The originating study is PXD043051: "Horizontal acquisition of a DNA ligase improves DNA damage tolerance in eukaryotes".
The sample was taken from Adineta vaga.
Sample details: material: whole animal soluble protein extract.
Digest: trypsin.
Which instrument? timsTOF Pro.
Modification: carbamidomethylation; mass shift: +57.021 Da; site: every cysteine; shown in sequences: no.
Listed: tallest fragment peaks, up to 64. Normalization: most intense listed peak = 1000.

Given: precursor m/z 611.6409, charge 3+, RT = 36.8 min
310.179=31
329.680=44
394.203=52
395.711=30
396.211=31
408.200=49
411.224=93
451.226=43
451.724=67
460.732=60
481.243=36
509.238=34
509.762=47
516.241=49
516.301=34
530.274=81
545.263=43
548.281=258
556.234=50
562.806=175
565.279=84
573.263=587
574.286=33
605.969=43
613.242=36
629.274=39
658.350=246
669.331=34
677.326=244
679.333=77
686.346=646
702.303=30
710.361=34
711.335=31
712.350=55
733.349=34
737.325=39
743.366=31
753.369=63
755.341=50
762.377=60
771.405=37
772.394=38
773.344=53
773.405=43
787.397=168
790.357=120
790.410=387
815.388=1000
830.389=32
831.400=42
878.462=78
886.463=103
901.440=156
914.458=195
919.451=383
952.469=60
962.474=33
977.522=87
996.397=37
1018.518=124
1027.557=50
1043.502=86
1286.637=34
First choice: TREEGLEVELEHTYK
Match confidence: 0.99
Mods: none
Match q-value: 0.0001
Residues whose order the peaks leave open: T1-E4, Y14-K15
Assignments: 310.179 (y2); 411.224 (y3); 548.281 (y4); 677.326 (y5); 790.410 (y6); 395.711 (y6²⁺); 919.451 (y7); 1018.518 (y8); 509.762 (y8²⁺); 574.286 (y9²⁺); 516.241 (b4); 573.263 (b5); 686.346 (b6); 815.388 (b7); 408.200 (b7²⁺); 914.458 (b8); 1043.502 (b9); 762.377 (b13²⁺); 394.203 (y3-NH3); 530.274 (y4-H2O); 772.394 (y6-H2O); 901.440 (y7-H2O); 451.226 (y7-H2O²⁺); 451.724 (y7-NH3²⁺); 565.279 (y9-H2O²⁺); 556.234 (b5-NH3); 669.331 (b6-NH3); 753.369 (b13-H2O²⁺); 658.350 (a6); 787.397 (a7); 886.463 (a8); 605.969 (precursor-NH3³⁺); 481.243 (internal LEHT); 509.238 (internal ELEH); 396.211 (y6²⁺+i)